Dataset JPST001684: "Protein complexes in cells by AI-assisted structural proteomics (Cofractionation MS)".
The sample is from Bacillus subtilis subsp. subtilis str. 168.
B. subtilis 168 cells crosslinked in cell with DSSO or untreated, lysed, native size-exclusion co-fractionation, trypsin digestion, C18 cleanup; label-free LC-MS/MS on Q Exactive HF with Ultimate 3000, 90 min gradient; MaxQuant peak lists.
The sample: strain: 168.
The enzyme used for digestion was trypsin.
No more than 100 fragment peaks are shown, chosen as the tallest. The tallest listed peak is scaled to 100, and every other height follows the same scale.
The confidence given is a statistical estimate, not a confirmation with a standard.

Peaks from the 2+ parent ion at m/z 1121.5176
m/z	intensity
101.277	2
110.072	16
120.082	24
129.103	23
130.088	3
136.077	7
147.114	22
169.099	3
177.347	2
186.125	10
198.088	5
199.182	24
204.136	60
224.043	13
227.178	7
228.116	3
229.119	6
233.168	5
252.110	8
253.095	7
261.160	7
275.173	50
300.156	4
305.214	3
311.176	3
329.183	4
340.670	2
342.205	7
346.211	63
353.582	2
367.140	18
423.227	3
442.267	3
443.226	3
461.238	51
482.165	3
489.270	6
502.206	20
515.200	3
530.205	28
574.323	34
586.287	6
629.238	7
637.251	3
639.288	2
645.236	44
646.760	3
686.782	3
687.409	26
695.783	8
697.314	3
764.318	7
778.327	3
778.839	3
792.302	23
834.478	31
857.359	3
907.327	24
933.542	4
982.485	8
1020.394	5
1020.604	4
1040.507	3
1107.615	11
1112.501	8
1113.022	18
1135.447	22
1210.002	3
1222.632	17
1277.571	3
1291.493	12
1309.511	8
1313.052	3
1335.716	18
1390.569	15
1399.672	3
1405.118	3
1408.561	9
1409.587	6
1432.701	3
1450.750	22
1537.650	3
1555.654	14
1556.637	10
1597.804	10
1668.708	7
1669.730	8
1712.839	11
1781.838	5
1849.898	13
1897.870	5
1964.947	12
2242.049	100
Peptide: YDGGHDFDLDSSVFLLDAAGK (confident, 99%)
Modified residues: none
Chemical formula: C100H144N24O35
Calculated monoisotopic mass: 2241.0226 Da
Explained intensity: 87%
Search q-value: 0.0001
Protein's organism: Bacillus subtilis
Observed mass: 2241.021 Da
Residues the ladder does not order: Y1-D2
Fragment matches: p 2242.049, y4 346.211, y2 204.136, y5 461.238, y3 275.173, b6 645.236, y6 574.323, y8 834.478, b5 530.205, y7 687.409, b8 907.327, internal LL-CO 199.182, imm. F 120.082, b7 792.302, y1-H2O 129.103, y14 1450.750, b10 1135.447, y1 147.114, a5 502.206, internal DGGH 367.140, y13 1335.716, p-NH3^2 1113.022, y12 1222.632, imm. H 110.072, b13-H2O 1390.569, b14 1555.654, y17 1849.898, b12-H2O 1291.493, y11 1107.615, y16 1712.839, y2-H2O 186.125, y15 1597.804, b13 1408.561, b13-H2O^2 695.783, b12 1309.511, y19^2 982.485, internal GGH 252.110, p-H2O^2 1112.501, imm. Y 136.077, internal LLD 342.205, internal LL 227.178, internal HD 253.095, internal FL 261.160, b15 1668.708, internal FLLD 489.270, internal DL 229.119, b9 1020.394, internal FL-CO 233.168, b16 1781.838, y9 933.542, internal LDA 300.156, y4-NH3 329.183, y1-NH3 130.088, b14^2 778.327, y5-H2O 443.226, b14-H2O 1537.650